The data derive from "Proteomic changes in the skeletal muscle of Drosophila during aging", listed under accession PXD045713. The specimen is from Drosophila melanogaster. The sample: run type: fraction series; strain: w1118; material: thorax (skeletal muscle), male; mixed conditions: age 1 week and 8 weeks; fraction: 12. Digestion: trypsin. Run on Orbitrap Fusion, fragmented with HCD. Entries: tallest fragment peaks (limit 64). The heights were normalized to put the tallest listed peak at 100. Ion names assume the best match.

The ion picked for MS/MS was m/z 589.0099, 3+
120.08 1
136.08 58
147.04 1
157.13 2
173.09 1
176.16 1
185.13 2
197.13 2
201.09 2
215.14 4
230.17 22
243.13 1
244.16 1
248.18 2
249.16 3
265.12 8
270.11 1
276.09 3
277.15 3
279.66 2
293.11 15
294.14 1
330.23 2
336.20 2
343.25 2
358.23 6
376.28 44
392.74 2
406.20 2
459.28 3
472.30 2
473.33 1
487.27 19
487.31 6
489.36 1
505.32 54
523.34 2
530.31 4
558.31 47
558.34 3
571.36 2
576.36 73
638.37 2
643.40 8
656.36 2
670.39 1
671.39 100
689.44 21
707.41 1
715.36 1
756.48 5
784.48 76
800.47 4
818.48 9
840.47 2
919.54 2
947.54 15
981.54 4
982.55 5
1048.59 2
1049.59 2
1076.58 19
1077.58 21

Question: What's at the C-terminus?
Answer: Lysine, i.e. K.

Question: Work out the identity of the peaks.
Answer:
| m/z | ion |
|---|---|
| 376.28 | y1 +K[+229.1629] |
| 505.32 | y2 +E |
| 576.36 | y3 +A |
| 689.44 | y4 +I |
| 818.48 | y5 +E |
| 981.54 | y6 +Y |
| 358.23 | b1 +[+229.1629]-Q |
| 487.27 | b2 +E |
| 558.31 | b3 +A |
| 671.39 | b4 +L |
| 784.48 | b5 +I |
| 947.54 | b6 +Y |
| 1076.58 | b7 +E |
| 487.31 | y2-H2O |
| 244.16 | y2-H2O++ |
| 558.34 | y3-H2O |
| 800.47 | y5-H2O |
| 330.23 | a1 |
| 459.28 | a2 |
| 530.31 | a3 |
| 643.40 | a4 |
| 756.48 | a5 |
| 919.54 | a6 |
| 1048.59 | a7 |
| 157.13 | internal AL-CO |
| 173.09 | internal EA-CO |
| 185.13 | internal AL |
| 201.09 | internal EA |
| 215.14 | internal EI-CO |
| 243.13 | internal EI |
| 249.16 | internal IY-CO |
| 265.12 | internal YE-CO |
| 277.15 | internal IY |
| 293.11 | internal YE |
| 406.20 | internal IYE |
| 136.08 | imm(Y) |
| 230.17 | cleaved tag |
| 982.55 | y6 iso1 |
| 1049.59 | a7 iso1 |
| 1077.58 | b7 iso1 |

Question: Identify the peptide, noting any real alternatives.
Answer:
#1 [+229.1629]-QEALIYEIAEK[+229.1629], 99%

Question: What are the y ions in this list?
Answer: y1, y2, y3, y4, y5 and y6.

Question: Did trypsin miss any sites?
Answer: No missed sites.

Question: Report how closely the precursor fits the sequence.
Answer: Calculated m/z: 589.0098; error: +0.2 ppm.